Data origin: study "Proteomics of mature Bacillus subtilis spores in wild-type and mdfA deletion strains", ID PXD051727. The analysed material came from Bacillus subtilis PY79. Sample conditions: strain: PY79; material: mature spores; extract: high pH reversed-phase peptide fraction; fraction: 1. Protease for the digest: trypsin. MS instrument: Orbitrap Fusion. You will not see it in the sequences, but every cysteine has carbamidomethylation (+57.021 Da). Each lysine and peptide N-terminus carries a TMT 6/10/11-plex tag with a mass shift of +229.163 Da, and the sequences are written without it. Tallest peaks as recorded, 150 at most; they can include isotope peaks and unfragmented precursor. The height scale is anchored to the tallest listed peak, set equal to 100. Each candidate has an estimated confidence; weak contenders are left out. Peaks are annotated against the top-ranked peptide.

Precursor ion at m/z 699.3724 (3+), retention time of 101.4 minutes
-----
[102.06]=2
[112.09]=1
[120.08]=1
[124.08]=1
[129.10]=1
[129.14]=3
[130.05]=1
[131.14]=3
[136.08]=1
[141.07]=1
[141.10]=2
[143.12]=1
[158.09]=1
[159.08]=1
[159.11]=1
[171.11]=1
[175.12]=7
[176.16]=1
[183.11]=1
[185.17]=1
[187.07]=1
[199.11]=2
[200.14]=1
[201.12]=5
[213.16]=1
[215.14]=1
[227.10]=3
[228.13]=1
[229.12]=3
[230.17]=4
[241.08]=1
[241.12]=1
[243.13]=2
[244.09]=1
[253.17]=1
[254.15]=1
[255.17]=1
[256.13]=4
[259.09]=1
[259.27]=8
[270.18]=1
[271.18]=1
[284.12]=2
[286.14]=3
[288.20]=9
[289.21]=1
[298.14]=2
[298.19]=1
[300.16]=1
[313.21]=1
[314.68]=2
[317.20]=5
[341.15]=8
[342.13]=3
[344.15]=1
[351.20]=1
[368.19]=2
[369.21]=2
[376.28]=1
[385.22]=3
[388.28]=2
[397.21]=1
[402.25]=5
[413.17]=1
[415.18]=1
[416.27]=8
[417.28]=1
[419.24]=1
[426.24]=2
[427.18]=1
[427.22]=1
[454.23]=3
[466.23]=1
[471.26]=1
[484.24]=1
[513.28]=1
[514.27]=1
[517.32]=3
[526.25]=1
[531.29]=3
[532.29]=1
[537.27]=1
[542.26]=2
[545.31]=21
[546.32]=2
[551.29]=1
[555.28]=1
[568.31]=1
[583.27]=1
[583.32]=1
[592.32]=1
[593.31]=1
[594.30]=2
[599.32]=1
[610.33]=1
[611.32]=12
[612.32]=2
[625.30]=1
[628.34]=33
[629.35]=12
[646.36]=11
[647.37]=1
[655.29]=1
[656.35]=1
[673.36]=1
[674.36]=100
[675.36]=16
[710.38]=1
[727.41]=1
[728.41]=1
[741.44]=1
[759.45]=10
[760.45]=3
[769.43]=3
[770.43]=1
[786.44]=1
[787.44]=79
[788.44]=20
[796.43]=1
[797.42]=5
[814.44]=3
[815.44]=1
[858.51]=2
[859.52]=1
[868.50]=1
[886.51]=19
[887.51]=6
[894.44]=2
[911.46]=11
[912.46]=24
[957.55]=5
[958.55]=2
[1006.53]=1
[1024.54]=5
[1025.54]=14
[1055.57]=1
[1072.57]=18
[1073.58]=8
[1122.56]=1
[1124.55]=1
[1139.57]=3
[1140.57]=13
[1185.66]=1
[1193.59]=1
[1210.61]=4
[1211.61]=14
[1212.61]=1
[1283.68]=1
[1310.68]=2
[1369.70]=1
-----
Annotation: b_4 674.36, b_5 787.44, y_5 628.34, b_3 545.31, b_5 13C 788.44, b_6 886.51, b_8 1072.57, b_4 13C 675.36, y_5 13C 629.35, y_5-NH3 611.32, a_4 646.36, y_8 911.46, a_5 759.45, y_2 288.20, int PEN 341.15, b_8 13C 1073.58, b_2 416.27, y_1 175.12, b_6 13C 887.51, y_7-NH3 797.42, y_9 1024.54, y_3 402.25, b_7 957.55, b_1 317.20, int VE-CO 201.12, cleaved tag 230.17, y_11 1210.61, int PE 227.10, int VAD 286.14, y_10 1139.57, tag reporter 131.14, y_3-NH3 385.22, tag reporter 129.14, b_5-H2O 769.43, int PENI 454.23, a_5 13C 760.45, y_4 531.29, y_7 814.44, a_3 517.32, int VE 229.12, a_2 388.28, a_6 858.51, b_7 13C 958.55, y_5-NH3 13C 612.32, y_5 2+ 314.68, y_8-NH3 894.44, int LN(-nh3)S 298.14, b_3 13C 546.32, imm E 102.06, int N(-nh3)SV 284.12, int PE-CO 199.11, int EL 243.13, y_4-NH3 514.27, a_4 13C 647.37, y_10-NH3 1122.56, int NI-CO 200.14, b_4-H2O 656.35, int NI 228.13, int VA 171.11, y_7-H2O 796.43, y_6 727.41, y_6-NH3 710.38, y_4-H2O 513.28, y_2 13C 289.21, y_2-NH3 271.18, y_1-NH3 158.09, y_7 13C 815.44, y_5-H2O 610.33, int EE-H2O 241.08, int AD 187.07, b_11 1369.70, b_5-H2O 13C 770.43, int VA-CO 143.12, b_6-H2O 868.50, a_6 13C 859.52, imm R-NH3 112.09, int LV-CO 185.17, b_2 13C 417.28, y_6 13C 728.41, int DLN(-nh3)S 413.17, int EL-CO 215.14, int EN 244.09, int AD-CO 159.08, y_4 13C 532.29, int ADL 300.16, int EE 259.09, int LN(-nh3)SV 397.21, b_9 1185.66, int LV 213.16, y_9-H2O 1006.53
Match: SVEELVADLN(-nh3)SVPENIR, probability 75%
Neutral mass: 2095.095 Da